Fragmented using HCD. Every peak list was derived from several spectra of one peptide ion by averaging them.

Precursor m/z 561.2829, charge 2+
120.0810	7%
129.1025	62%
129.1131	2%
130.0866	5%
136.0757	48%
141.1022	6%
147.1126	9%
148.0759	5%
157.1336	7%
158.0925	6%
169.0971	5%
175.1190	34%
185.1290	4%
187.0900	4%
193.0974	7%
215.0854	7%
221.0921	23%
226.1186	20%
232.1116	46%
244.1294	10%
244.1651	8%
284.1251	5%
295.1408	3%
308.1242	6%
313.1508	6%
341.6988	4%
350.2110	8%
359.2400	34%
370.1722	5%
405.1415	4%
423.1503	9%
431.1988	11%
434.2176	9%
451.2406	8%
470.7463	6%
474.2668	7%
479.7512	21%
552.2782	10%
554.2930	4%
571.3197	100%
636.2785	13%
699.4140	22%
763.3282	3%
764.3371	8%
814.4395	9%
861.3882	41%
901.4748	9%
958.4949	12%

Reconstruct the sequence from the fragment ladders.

Precursor m/z 561.2829, charge 2+, neutral mass 1120.551 Da.

y series, C-terminal residue first, counted from water plus a proton (19.018):
y1 175.1190: +156.1012 = R
y3 359.2400: +184.1210 = a mass that would fit A + L/I
y4 474.2668: +115.0268 = D
y5 571.3197: +97.0529 = P
y6 699.4140: +128.0943 = K
y7 814.4395: +115.0255 = D
y8 901.4748: +87.0353 = S
y9 958.4949: +57.0201 = G
Going from the last y ion to the whole peptide (MH+): 163.06 = Y

In the b series, reading runs from the N-terminus and begins at a proton (1.007):
b2 221.0921: +220.0848 = a mass that would fit G + Y
b3 308.1242: +87.0321 = S
b4 423.1503: +115.0261 = D
b? 763.3282: +340.1779 = a gap that this step does not resolve
Delta mass, final b ion to full peptide (MH+ minus water): 340.22 = a gap that this step does not resolve

These singly charged ions give only part of the sequence: YGSDKPD[184.1210]R.

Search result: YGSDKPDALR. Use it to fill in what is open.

- AL: calculated 184.121, observed 184.1210
Total: 1120.551 Da calculated, 1120.551 Da from the precursor.

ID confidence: 0.99
Labelled peaks:
y5	571.3197
imm(Y)	136.0757
y3	359.2400
y1	175.1190
b2	221.0921
y6	699.4140
y9(2+)	479.7512
y9	958.4949
internal-DK	244.1294
precursor-H2O(2+)	552.2782
y8	901.4748
y7	814.4395
b4	423.1503
y6(2+)	350.2110
y8(2+)	451.2406
internal-AL-CO	157.1336
y4	474.2668
a2	193.0974
y9-H2O(2+)	470.7463
b3	308.1242
y1-NH3	158.0925
internal-PDA	284.1251
y5-NH3	554.2930
b4-H2O	405.1415
internal-AL	185.1290
y6-NH3(2+)	341.6988
b7	763.3282
imm(R)	129.1131